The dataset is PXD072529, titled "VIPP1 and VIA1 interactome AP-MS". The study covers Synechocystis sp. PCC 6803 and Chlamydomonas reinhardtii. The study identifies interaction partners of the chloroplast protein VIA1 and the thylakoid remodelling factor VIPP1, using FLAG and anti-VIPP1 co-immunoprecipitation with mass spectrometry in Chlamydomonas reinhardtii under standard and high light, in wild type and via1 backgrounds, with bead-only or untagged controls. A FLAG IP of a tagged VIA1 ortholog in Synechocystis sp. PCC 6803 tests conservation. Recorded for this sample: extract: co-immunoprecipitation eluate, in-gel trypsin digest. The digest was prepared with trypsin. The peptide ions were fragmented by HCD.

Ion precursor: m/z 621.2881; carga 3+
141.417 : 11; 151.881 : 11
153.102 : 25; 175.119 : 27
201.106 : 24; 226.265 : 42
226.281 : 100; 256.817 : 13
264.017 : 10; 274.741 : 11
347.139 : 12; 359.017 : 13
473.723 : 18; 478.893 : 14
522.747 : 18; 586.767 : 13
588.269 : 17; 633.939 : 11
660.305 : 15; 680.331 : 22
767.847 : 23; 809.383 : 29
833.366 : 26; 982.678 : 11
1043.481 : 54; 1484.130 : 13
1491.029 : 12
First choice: VPMSQFEPHEYLNDR, probability 99%
Formula: C82H120N22O26S; Monoisotopic mass: 1860.8465 Da; Explained intensity: 43%; Cleavages seen: 10 of 14; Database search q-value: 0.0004; Protein: Aconitate hydratase, mitochondrial (CHLRE_01g042750v5, A0A2K3E7I5); Position in protein: 61-75
Peak assignments: 175.119 is y1, 347.139 is internal MSQ, 473.723 is y7²⁺, 586.767 is y9²⁺, 588.269 is y14³⁺, 660.305 is y10²⁺, 680.331 is y5, 767.847 is y12²⁺, 809.383 is y6, 833.366 is y13²⁺, 1043.481 is y8